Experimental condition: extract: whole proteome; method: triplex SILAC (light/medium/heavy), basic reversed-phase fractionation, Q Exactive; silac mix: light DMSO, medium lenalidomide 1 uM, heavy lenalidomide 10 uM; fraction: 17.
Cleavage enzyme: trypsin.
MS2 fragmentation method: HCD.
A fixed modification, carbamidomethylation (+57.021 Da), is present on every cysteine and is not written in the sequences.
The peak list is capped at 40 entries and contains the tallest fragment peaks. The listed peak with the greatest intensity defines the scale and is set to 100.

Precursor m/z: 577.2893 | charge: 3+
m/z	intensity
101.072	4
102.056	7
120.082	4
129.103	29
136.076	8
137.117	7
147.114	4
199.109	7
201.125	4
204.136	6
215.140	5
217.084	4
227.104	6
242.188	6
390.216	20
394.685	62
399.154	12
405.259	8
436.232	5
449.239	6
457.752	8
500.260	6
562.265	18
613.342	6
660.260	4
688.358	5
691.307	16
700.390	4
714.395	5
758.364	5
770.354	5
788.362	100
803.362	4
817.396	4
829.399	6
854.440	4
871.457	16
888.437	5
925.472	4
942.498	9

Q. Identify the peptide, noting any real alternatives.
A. LKELSENGAPEGDWGK
Chance of being right: 99%

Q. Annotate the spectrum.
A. {"y7": 788.362, "y7^2": 394.685, "y1-18": 129.103, "y3": 390.216, "y5": 562.265, "y6": 691.307, "b8": 871.457, "int. PEGD": 399.154, "b9": 942.498, "immonium E": 102.056, "int. PE-28": 199.109, "b2": 242.188, "int. PE": 227.104, "y2": 204.136, "b8^2": 436.232, "y7-18": 770.354, "y1": 147.114, "b9-17": 925.472, "b6": 700.390, "int. LS": 201.125, "int. SE": 217.084}

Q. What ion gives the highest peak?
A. m/z 788.362: y7, the last 7 residues (PEGDWGK), charge 1+.

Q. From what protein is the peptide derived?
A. SH2 domain-containing protein 3C (SH2D3C, Q8N5H7), residues 525 to 540.